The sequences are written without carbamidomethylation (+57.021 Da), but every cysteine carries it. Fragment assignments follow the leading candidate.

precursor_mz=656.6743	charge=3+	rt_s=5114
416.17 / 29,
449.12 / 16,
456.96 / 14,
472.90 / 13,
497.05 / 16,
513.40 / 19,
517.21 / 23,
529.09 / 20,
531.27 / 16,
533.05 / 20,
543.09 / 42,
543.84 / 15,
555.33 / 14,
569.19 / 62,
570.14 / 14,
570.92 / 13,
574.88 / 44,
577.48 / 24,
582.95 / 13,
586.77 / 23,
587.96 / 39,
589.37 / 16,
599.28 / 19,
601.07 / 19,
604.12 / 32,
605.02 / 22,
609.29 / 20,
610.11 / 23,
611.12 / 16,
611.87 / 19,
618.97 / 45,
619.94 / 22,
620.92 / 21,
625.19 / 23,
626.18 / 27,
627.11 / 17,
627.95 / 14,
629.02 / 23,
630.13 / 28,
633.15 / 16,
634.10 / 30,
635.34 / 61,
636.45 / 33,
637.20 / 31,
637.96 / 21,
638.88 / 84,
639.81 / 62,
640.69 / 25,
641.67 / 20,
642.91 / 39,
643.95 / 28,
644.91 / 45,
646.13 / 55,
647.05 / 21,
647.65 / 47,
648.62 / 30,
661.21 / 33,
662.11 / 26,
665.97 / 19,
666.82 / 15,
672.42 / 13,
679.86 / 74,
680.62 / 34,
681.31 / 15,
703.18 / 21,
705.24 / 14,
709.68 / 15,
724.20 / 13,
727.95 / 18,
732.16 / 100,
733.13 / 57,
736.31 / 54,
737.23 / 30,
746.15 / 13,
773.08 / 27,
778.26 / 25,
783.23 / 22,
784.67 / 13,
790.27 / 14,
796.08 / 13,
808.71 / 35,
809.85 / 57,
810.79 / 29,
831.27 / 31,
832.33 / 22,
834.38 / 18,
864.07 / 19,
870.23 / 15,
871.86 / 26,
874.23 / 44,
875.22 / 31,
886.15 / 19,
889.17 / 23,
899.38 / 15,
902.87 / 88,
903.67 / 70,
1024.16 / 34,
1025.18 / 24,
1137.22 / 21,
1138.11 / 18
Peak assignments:
ion	m/z
y4	456.96
y5	604.12
y6	661.21
y7	732.16
y8	831.27
y8++	416.17
y9++	472.90
y10++	529.09
y11++	586.77
y12++	679.86
y13++	736.31
y14++	809.85
y15++	874.23
y16++	902.87
b4	497.05
b5	610.11
b6	796.08
b8	1024.16
b9	1137.22
b9++	569.19
b10++	618.97
b14++	834.38
y7 M+1	733.13
b8 M+1	1025.18
b9 M+1	1138.11
Interpretation: YGEM[Oxidation]IWDLLVAGFRPGK
Match probability: 99%
Formula: C92H138N22O24S | Precursor error: +1.8 ppm | Share of listed intensity explained: 33% | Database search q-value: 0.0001 | Precursor neutral mass: 1967.001 Da | Order taken from the database: P15-K17

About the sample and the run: Protein cleavage by trypsin. Which fragmentation method? CID. Fragment masses are of low resolution, good to about 0.5 m/z.